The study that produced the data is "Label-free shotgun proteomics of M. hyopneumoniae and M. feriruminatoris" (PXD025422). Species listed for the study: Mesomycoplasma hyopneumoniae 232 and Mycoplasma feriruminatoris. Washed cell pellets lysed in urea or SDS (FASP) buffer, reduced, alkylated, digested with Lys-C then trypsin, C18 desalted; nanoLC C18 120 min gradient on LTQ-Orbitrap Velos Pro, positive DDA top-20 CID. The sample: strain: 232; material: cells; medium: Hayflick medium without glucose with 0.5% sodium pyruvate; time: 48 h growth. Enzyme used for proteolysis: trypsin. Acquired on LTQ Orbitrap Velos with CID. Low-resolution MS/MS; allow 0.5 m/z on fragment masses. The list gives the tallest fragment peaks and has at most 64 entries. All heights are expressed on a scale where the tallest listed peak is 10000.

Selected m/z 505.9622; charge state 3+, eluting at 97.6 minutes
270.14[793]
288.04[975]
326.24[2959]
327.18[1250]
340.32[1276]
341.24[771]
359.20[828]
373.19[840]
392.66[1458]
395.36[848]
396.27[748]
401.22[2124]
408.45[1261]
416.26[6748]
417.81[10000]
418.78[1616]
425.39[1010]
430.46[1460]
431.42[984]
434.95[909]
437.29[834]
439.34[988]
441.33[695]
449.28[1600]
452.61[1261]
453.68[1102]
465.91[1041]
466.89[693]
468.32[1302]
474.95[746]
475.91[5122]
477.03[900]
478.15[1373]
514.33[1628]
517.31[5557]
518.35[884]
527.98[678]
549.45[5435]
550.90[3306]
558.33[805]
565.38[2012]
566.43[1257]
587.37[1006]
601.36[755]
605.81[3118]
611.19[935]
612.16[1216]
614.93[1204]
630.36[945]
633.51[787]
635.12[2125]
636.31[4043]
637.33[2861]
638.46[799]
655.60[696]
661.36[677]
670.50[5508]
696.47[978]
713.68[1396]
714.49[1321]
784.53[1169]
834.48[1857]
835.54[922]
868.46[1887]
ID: ASEIISIATLTGAIR
Match confidence: 99%
Modified residues: none; Molecular formula: C66H118N18O22; Monoisotopic mass: 1514.8668 Da; Precursor mass error: -1.3 ppm; Explained intensity: 26%; Bonds covered: 8 of 14; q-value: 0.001; Protein: Probable cytosol aminopeptidase (pepA, Q600J3); Location: 333-347; Protein's organism: Mesomycoplasma hyopneumoniae; Neutral mass: 1514.865 Da; Residues whose order the peaks leave open: A1-E3, I7-T9, A13-R15
Assigned peaks:
mz,ion
288.04,b3+
359.20,y3+
373.19,a4+
401.22,b4+
416.26,y4+
434.95,b9-H2O++
514.33,b5+
517.31,y5+
518.35,y5+ iso1
550.90,b11++
558.33,y11++
601.36,b6+
614.93,y12++ or b13++
630.36,y6+
868.46,b9-H2O+